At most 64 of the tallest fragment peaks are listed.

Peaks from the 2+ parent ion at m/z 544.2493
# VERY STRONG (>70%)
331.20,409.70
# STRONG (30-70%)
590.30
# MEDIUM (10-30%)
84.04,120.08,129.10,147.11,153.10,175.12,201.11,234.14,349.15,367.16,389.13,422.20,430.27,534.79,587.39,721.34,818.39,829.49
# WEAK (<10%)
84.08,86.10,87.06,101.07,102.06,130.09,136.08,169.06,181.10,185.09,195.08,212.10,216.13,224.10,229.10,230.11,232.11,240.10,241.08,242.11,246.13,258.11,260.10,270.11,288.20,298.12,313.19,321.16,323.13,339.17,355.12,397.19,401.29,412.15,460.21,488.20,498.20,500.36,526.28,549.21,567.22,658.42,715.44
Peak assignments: 147.11 [y1 +K] | 234.14 [y2 +S] | 331.20 [y3 +P] | 430.27 [y4 +V] | 590.30 [y5 +C(+57.02)] | 721.34 [y6 +M] | 818.39 [y7 +P] | 409.70 [y7++] | 169.06 [b2 +(-17.03)-QG] | 270.11 [b3 +T] | 367.16 [b4 +P] | 498.20 [b5 +M] | 129.10 [y1-H2O] | 130.09 [y1-NH3] | 216.13 [y2-H2O] | 313.19 [y3-H2O] | 349.15 [b4-H2O] | 84.04 [a1] | 242.11 [a3] | 339.17 [a4] | 185.09 [internal PS] | 201.11 [internal PM-CO] | 229.10 [internal PM] | 232.11 [internal C(+57.02)V-CO] | 260.10 [internal C(+57.02)V] | 389.13 [internal PMC(+57.02)] | 488.20 [internal PMC(+57.02)V] | 84.08 [immonium K-NH3] | 101.07 [immonium Q]
Sequence: (-17.03)-QGTPMC(+57.02)VPSK [99%]
Modified residues: cyclisation to pyroglutamate on the N-terminus and carbamidomethylation on C6
Chemical formula: C45H74N12O15S2
Mass error: +0.2 ppm
Share of listed intensity explained: 67%
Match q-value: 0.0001
Source protein: Eukaryotic translation initiation factor 5B (Eif5b, Q05D44)
Location: 1117-1126
Neutral mass: 1086.484 Da
Residues the ladder does not order: Q1-G2

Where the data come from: The specimen is from Mus musculus. Conditions of this sample: strain: B16F10; material: cells; genotype: stable expression of TurboID-MFN2; extract: streptavidin pull-down of biotinylated proteins. enzyme=trypsin. Tandem mass spectra were obtained on Q Exactive by means of HCD fragmentation.